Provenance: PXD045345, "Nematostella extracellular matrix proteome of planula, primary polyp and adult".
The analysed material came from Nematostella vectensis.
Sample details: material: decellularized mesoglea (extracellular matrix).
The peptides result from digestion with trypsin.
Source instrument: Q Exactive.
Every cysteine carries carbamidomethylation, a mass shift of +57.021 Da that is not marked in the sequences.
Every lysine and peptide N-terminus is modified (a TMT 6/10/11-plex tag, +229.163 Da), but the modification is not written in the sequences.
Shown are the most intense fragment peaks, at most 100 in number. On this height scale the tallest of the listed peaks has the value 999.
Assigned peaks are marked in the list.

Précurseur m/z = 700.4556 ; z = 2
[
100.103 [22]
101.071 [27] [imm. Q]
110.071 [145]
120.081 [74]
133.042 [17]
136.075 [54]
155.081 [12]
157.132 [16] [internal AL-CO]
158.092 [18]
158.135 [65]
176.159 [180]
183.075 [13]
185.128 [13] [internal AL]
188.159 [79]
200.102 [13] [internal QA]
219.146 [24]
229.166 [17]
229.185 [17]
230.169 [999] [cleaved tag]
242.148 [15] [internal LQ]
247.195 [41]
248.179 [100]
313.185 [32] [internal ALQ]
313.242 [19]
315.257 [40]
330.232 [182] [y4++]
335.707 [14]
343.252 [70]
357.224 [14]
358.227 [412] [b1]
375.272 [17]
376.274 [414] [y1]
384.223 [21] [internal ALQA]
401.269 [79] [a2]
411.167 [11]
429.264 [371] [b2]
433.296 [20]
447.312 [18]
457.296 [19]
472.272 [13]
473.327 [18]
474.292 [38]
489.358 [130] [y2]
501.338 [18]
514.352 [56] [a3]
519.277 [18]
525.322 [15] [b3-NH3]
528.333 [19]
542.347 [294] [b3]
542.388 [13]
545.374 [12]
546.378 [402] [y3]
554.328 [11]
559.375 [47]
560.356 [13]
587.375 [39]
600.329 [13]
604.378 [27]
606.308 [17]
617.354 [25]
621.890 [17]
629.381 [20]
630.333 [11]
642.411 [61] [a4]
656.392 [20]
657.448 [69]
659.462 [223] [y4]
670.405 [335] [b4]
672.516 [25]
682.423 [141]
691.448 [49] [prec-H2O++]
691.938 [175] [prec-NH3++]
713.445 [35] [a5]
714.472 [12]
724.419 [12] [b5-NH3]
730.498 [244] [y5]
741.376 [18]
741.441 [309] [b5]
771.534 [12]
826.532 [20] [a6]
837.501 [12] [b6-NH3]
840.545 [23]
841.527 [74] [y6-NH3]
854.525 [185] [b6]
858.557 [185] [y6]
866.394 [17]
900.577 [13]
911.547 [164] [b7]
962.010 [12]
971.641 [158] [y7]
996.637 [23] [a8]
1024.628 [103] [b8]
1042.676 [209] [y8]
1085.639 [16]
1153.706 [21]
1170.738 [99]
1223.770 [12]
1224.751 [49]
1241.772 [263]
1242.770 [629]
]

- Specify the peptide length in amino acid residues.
  Length: 9 residues.

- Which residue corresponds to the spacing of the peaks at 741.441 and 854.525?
  Delta = 113.084; match: leucine or isoleucine (L/I) (residue mass 113.084).

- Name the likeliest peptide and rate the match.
  QALQALGLK (0.99)

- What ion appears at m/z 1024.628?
  m/z 1024.628: b8, the first 8 residues (QALQALGL), charge 1+.

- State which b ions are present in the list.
  b1, b2, b3, b4, b5, b6, b7 and b8.